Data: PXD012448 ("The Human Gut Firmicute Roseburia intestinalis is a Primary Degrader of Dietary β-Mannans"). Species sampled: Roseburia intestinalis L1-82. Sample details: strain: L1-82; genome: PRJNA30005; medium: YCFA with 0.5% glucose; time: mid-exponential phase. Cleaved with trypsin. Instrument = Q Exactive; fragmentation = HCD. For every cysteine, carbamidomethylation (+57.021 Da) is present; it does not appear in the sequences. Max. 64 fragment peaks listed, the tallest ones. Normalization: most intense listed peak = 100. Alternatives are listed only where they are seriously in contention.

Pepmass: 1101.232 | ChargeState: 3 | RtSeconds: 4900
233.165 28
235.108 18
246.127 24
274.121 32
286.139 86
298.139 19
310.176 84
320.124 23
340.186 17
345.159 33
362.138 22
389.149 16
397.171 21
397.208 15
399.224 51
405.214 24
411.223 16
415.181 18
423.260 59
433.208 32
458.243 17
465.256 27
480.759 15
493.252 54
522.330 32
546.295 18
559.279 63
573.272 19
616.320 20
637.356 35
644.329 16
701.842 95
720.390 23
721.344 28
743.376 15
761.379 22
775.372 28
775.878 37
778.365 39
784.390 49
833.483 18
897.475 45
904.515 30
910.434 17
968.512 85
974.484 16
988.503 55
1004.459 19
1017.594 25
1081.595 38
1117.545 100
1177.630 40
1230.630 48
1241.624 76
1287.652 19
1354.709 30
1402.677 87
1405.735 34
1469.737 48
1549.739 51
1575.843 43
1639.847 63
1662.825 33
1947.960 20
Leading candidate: LGANHPMGPLELGDFIGLDICLAIM[+15.9949]DVLYK
Est. probability: 0.99
Alternative assignments: none found
Modifications: oxidation on M25
Theoretical neutral mass: 3300.6597 Da
Matched intensity: 88%
Backbone bonds with an ion: 21 of 29
Marked peaks: {"1117.55": "b11+", "701.84": "b14++", "1402.68": "b14+", "286.14": "int(LGD)", "968.51": "y8+", "310.18": "y2+", "1241.62": "y10+", "559.28": "b11++", "1639.85": "y14+", "423.26": "y3+", "988.50": "b10+", "493.25": "b5+", "1549.74": "b15+", "399.22": "int(IGLD)", "784.39": "y6+", "1230.63": "b12+", "1469.74": "y12+", "897.48": "y7+", "1575.84": "y14-CH4SO+", "1177.63": "y10-CH4SO+", "778.37": "b8+", "1081.60": "y9+", "775.88": "b15++ 13C", "637.36": "y5+", "1405.74": "y12-CH4SO+", "345.16": "int(CLA)", "1662.83": "b16+", "522.33": "y4+", "274.12": "int(IC)", "433.21": "int(LGDF)", "1354.71": "y11+", "904.52": "y8-CH4SO+", "775.37": "b15++", "721.34": "b7+", "465.26": "a5+", "1017.59": "y9-CH4SO+", "246.13": "int(IC-CO)", "720.39": "y6-CH4SO+", "320.12": "int(GDF)", "362.14": "int(M[+15.9949]DV)", "1947.96": "b19+", "1287.65": "b13+", "573.27": "b6-NH3+", "415.18": "int(ELGD)", "458.24": "int(ICLA)", "340.19": "int(PLE)", "644.33": "b13++", "389.15": "int(DIC)", "974.48": "b19++", "397.21": "int(GPLE)"}